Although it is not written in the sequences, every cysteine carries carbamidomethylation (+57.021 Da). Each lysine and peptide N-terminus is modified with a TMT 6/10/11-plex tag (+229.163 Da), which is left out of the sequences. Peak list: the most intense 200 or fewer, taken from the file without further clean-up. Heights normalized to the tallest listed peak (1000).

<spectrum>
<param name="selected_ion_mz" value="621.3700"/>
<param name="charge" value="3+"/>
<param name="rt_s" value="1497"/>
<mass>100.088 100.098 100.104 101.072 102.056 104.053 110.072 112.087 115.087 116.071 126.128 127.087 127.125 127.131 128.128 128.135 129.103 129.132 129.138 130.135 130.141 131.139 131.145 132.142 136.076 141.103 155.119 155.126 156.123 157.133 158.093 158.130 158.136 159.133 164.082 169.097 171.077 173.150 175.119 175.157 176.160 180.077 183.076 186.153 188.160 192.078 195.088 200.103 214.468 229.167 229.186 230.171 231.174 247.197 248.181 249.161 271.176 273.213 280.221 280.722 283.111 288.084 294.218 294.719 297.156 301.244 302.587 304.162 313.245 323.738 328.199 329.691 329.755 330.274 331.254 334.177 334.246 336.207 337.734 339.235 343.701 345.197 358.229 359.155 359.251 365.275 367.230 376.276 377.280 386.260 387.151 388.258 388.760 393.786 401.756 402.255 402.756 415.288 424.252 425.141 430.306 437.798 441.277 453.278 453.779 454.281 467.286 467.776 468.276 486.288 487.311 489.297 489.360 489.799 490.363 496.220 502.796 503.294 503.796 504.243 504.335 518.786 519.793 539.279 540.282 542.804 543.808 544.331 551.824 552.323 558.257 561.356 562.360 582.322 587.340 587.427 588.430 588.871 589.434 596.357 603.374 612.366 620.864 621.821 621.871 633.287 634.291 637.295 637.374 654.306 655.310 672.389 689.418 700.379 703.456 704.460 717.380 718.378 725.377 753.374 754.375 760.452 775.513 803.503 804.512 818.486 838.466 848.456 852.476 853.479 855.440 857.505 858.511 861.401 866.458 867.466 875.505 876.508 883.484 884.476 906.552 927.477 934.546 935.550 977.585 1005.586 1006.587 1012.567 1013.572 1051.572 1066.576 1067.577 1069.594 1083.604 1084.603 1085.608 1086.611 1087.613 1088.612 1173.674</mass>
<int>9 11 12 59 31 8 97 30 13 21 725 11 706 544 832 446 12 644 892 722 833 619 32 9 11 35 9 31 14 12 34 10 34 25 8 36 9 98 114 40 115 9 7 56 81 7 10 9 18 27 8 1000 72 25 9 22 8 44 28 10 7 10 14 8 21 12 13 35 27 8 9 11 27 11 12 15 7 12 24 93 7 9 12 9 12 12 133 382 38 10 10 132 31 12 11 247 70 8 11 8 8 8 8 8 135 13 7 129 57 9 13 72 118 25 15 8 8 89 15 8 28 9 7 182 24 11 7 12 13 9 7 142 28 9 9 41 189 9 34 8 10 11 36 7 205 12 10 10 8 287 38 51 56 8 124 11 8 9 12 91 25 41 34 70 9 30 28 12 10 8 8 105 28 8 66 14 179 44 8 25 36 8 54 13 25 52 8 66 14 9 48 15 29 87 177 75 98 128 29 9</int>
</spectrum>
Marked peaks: 376.276 y(1); 504.335 y(2); 561.356 y(3); 689.418 y(4); 760.452 y(5); 857.505 y(6); 587.427 b(1); 294.218 b(1)^2+; 337.734 b(2)^2+; 803.503 b(3); 402.255 b(3)^2+; 934.546 b(4); 467.776 b(4)^2+; 1005.586 b(5); 503.294 b(5)^2+; 551.824 b(6)^2+; 1173.674 b(7); 587.340 b(7)^2+; 359.251 y(1)-17; 487.311 y(2)-17; 544.331 y(3)-17; 672.389 y(4)-17; 775.513 a(3); 906.552 a(4); 977.585 a(5); 297.156 int. PAQ; 101.072 Imm-Q; 102.056 Imm-E; 104.053 Imm-M; 230.171 whole tag; 126.128 reporter ion; 127.125 reporter ion; 127.131 reporter ion; 128.128 reporter ion; 128.135 reporter ion; 129.132 reporter ion; 129.138 reporter ion; 130.135 reporter ion; 130.141 reporter ion; 131.139 reporter ion; 131.145 reporter ion; 132.142 reporter ion iso1; 231.174 whole tag iso1; 294.719 b(1)^2+ iso1; 377.280 y(1) iso1; 402.756 b(3)^2+ iso1; 468.276 b(4)^2+ iso1; 503.796 b(5)^2+ iso1; 552.323 b(6)^2+ iso1; 562.360 y(3) iso1; 804.512 b(3) iso1; 858.511 y(6) iso1; 935.550 b(4) iso1; 1006.587 b(5) iso1
Best match: KSEMAPAQGQK [90%]
PTMs: only the fixed ones
Monoisotopic mass: 1861.0700 Da
Organism: Mus musculus
Precursor neutral mass: 1861.088 Da
Likely also present: HGDDVLK/2 at m/z 621.37, with 424.252 b(2); 489.360 y(2); 539.279 b(3); 588.430 y(3); 654.306 b(4); 703.456 y(4); 753.374 b(5); 818.486 y(5); 866.458 b(6); 875.505 y(6)

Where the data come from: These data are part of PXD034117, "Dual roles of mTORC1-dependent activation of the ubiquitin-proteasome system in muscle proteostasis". Organism: Mus musculus. Sample conditions: material: skeletal muscle. Protease: trypsin. Measured on Q Exactive HF.